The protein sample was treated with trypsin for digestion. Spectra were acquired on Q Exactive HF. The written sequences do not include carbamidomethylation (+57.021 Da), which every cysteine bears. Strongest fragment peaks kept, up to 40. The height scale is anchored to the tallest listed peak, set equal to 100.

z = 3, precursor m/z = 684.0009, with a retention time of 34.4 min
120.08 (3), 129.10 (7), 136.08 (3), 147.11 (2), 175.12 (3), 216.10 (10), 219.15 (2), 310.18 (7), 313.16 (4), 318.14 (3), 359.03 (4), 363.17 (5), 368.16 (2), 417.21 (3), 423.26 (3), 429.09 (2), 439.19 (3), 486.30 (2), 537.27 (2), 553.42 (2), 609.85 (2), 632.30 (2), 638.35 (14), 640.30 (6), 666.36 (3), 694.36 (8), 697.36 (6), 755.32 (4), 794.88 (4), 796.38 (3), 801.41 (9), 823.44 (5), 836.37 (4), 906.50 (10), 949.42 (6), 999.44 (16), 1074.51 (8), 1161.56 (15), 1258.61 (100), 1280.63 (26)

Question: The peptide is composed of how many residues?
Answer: Number of residues: 17.

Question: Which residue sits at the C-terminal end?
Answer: Lysine, written K.

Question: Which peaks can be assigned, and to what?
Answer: 147.11 = y1 +K | 423.26 = y3 +LY | 638.35 = y5 +SQ | 801.41 = y6 +Y | 1074.51 = y8 +SW | 1161.56 = y9 +S | 1258.61 = y10 +P | 794.88 = y13^2 +SDK | 216.10 = b2 +TN | 363.17 = b3 +F | 129.10 = y1-H2O | 120.08 = F immonium | 136.08 = Y immonium

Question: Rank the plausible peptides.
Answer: TNFVSDKPSSWYSQLYK
ID confidence: almost certain

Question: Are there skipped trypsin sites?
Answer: It has none.

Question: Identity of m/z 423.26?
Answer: At m/z 423.26 the ion is y3, which denotes the last 3 residues (LYK), charge 1+.

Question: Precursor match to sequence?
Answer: The m/z calculates to 684.0021, so the error is -1.7 ppm.

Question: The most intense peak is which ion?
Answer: The peak at m/z 1258.61 comes from y10, that is, the last 10 residues (PSSWYSQLYK), charge 1+.